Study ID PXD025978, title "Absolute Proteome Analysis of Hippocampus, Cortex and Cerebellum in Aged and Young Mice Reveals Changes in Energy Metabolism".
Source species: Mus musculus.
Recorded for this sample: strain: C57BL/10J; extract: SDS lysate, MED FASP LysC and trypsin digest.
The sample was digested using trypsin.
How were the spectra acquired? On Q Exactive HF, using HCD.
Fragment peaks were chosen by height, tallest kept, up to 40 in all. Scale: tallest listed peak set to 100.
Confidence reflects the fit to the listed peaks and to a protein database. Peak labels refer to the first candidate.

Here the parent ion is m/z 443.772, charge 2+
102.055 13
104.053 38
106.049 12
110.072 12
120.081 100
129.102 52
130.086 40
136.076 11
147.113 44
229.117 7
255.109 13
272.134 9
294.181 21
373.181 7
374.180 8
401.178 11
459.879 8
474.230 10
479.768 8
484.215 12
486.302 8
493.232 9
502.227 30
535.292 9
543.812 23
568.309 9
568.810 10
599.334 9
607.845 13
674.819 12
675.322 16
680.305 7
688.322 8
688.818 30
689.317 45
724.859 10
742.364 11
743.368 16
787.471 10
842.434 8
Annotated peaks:
  147.11 y(1)
  787.47 y(8)
  130.09 y(1)-NH3
  129.10 a(2)
Ranking:
  VGNLTVVGK: 0.90
PTMs: none
Molecular formula: C39H71N11O12
Calculated monoisotopic mass: 885.5284 Da
Intensity explained: 20%
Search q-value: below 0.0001
Organism: Mus musculus
Order taken from the database: G2-G8